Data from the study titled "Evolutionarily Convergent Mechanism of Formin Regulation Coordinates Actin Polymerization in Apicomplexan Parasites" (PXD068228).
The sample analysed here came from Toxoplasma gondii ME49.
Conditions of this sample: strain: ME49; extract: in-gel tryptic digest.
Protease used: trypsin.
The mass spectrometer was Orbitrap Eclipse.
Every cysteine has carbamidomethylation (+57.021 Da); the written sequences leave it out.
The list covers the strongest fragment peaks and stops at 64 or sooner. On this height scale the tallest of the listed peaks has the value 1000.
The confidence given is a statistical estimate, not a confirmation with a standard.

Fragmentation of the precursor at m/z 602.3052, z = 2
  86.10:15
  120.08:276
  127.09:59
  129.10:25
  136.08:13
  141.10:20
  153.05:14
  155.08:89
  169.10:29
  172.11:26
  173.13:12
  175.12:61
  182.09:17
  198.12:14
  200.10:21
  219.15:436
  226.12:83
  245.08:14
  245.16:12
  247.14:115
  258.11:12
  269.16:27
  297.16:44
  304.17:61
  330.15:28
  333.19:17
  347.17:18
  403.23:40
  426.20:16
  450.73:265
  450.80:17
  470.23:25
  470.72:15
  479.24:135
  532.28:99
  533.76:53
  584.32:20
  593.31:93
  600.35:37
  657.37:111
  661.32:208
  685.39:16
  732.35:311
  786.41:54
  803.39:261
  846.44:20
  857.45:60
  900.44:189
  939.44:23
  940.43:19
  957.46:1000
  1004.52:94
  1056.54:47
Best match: FVGPAAEEVER
Confidence in the match: 99%
Mods: none
Formula: C53H82N14O18
Monoisotopic mass: 1202.5932 Da
Precursor error: +2.2 ppm
Bonds covered: 10 of 10
Species: Toxoplasma gondii
Order taken from the database: none
Peak assignments: 175.12 y1; 403.23 y3; 532.28 y4; 661.32 y5; 732.35 y6; 803.39 y7; 450.73 y8(2+); 957.46 y9; 479.24 y9(2+); 1056.54 y10; 247.14 b2; 304.17 b3; 900.44 b9; 940.43 y9-NH3; 470.23 y9-H2O(2+); 470.72 y9-NH3(2+); 219.15 a2; 127.09 int. GP-CO; 141.10 int. PA-CO; 155.08 int. GP; 169.10 int. PA; 226.12 int. GPA; 297.16 int. GPAA; 120.08 immonium F